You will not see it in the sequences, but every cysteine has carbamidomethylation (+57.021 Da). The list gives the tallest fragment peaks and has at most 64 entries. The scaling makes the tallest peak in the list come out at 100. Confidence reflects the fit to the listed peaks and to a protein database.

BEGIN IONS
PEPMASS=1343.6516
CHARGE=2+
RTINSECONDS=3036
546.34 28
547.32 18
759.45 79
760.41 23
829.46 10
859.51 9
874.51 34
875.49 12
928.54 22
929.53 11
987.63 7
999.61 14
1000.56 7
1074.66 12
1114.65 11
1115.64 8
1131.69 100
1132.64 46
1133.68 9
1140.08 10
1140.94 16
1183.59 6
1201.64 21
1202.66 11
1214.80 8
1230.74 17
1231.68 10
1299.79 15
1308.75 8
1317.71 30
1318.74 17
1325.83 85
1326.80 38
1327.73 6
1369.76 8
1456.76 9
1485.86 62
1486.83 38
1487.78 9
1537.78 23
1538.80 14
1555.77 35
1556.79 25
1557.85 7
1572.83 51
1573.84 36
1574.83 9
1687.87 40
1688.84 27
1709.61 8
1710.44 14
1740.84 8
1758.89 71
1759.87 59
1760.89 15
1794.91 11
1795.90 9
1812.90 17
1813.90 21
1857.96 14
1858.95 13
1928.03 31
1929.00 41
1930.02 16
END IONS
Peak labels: y7+ 759.45, y7+ M+1 760.41, b8+ 829.46, y8+ 874.51, y8+ M+1 875.49, b9+ 928.54, y9+ 987.63, b10+ 999.61, b10+ M+1 1000.56, y10+ 1074.66, b11+ 1114.65, b11+ M+1 1115.64, y11+ 1131.69, y11+ M+1 1132.64, b12-H2O+ 1183.59, b12+ 1201.64, b12+ M+1 1202.66, y12+ 1230.74, y12+ M+1 1231.68, y13-H2O+ 1299.79, y13+ 1317.71, y13+ M+1 1318.74, b14+ 1369.76, b15+ 1456.76, y15+ 1485.86, y15+ M+1 1486.83, b16-H2O+ 1537.78, b16+ 1555.77, b16+ M+1 1556.79, y16+ 1572.83, y16+ M+1 1573.84, y17+ 1687.87, y17+ M+1 1688.84, y18-H2O+ 1740.84, y18+ 1758.89, y18+ M+1 1759.87, b19-H2O+ 1794.91, b19+ 1812.90, b19+ M+1 1813.90, y19+ 1857.96, y19+ M+1 1858.95, b20+ 1928.03, y20+ 1929.00, y20+ M+1 1930.02
Best candidate: GVIQACEAVADSPASVGSLDPDTAISR
Probability correct: 99%
Modifications: only the fixed ones; Molecular formula: C111H184N32O43S; Calculated monoisotopic mass: 2685.2916 Da; Cleavages seen: 13 of 26; Organism: Chlamydomonas reinhardtii; Order not shown by the fragments: G1-E7, P13-A14, P21-R27

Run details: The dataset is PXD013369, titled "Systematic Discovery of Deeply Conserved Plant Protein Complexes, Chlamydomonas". The sample was sourced from Chlamydomonas reinhardtii. The peptides come from proteins digested with trypsin. Fragmentation | CID. Expect fragment mass errors of up to 0.5 m/z.